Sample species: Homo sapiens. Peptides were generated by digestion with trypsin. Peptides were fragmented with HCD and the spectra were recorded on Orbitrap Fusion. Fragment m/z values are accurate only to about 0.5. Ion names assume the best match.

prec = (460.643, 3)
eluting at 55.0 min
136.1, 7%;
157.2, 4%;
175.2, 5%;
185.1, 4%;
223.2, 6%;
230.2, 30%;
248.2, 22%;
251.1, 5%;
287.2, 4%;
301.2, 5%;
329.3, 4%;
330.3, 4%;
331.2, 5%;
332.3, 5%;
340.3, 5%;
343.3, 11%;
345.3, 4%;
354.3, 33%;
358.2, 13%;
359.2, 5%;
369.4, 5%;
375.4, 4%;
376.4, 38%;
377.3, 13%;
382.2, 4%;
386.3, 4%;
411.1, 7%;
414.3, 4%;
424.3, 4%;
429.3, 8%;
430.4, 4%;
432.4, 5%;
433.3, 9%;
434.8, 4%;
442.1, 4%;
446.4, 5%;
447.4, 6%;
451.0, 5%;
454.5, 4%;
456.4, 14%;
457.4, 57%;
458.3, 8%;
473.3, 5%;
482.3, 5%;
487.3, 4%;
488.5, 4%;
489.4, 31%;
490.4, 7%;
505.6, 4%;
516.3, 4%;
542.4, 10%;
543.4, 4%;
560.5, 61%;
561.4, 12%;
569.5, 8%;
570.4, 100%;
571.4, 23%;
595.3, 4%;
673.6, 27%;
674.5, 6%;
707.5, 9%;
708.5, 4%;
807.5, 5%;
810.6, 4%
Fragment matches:
ion	m/z
b1	329.3
b4(2+)	354.3
y1-H2O	358.2
y1	376.4
y1 iso1	377.3
a2 or y2-H2O	429.3
y2	447.4
b2	457.4
a3 or y3-H2O	542.4
y3	560.5
y3 iso1	561.4
b3	570.4
b3 iso1	571.4
y4	673.6
y4 iso1	674.5
b4	707.5
b4 iso1	708.5
y5	810.6
Hits:
1) [TMT6plex]-VQLHLLAK[TMT6plex] (prob. 0.99)
Modifications: a TMT 6/10/11-plex tag on the N-terminus and a TMT 6/10/11-plex tag on K8 | Molecular formula: C59[13C]8H116N14[15N]2O14 | Bond coverage: 7 of 7 | Protein match: Coiled-coil domain-containing protein 73 (CCDC73, Q6ZRK6) | Location: 147-154 | Taxon: Homo sapiens | Order not fixed by the main ion series: none